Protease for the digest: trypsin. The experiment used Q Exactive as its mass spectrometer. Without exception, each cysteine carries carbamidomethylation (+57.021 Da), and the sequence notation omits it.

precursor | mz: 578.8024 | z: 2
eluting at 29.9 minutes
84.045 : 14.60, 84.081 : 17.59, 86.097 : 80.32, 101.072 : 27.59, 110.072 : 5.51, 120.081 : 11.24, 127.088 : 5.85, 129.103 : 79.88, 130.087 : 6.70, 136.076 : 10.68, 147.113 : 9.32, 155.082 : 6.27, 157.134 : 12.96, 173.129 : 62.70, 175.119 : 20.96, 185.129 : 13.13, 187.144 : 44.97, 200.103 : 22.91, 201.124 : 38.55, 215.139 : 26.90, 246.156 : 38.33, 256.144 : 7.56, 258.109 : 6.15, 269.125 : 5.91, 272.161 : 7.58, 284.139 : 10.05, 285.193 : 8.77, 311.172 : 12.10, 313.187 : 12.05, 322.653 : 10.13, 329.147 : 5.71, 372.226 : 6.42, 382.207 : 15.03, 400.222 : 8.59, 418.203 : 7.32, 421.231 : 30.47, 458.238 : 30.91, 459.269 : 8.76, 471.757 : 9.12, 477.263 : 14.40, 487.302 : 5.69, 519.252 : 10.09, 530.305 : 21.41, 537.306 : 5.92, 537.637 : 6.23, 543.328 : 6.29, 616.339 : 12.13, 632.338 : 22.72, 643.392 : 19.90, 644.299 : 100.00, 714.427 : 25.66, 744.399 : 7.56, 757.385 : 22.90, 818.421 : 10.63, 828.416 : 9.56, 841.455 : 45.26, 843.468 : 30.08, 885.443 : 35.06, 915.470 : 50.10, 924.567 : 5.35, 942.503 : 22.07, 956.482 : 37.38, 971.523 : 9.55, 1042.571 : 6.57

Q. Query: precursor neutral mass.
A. Multiplying (m/z − 1.00728) by 2 gives a neutral mass of 1155.590 Da.

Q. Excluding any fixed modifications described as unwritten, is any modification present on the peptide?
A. Negative.

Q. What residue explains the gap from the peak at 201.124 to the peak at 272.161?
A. Here the gap is 71.037, a match for alanine (A) with its residue mass of 71.037.

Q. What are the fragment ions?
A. y1 = 175.119; y2 = 246.156; y6 = 644.299; y6^2 = 322.653; y7 = 757.385; y8 = 828.416; y9 = 885.443; y10 = 956.482; b2 = 201.124; b3 = 272.161; b5 = 400.222; b4-H2O = 311.172; b5-H2O = 382.207; a2 = 173.129; a5 = 372.226; internal AGA = 200.103; internal LAGA = 313.187; imm(L/I) = 86.097

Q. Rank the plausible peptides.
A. SLAGALPADDAR
Match probability: 99%
Not ruled out: -

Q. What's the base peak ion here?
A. Ion: y6. m/z: 644.299. Corresponds to the last 6 residues (PADDAR), charge 1+.

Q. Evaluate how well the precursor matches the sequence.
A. A theoretical m/z of 578.8015 puts the error at +1.6 ppm.